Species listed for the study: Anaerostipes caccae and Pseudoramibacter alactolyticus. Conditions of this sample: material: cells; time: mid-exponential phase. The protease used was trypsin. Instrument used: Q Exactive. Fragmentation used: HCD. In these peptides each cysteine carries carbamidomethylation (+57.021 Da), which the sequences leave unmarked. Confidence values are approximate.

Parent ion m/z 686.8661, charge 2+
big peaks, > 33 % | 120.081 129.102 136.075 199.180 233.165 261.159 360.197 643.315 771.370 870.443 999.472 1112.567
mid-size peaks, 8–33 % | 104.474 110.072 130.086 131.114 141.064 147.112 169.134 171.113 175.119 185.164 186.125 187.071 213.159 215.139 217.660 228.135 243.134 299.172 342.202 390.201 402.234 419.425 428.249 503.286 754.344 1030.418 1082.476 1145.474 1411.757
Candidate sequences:
1. LFLEVQPADGQR	99%
Explained intensity: 62%
Protein: Phenylalanine--tRNA ligase beta subunit (pheT, E6MEZ8)
Protein positions: 441-452
Observed mass: 1371.718 Da
Ions assigned:
120.081 → Imm-F
175.119 → y1
187.071 → internal-AD
215.139 → internal-LE-CO
228.135 → internal-VQ
233.165 → a2
243.134 → internal-LE
261.159 → b2
342.202 → internal-LEV
360.197 → y3
390.201 → internal-FLE
503.286 → b4
643.315 → y6
754.344 → y7-NH3
771.370 → y7
870.443 → y8
1112.567 → y10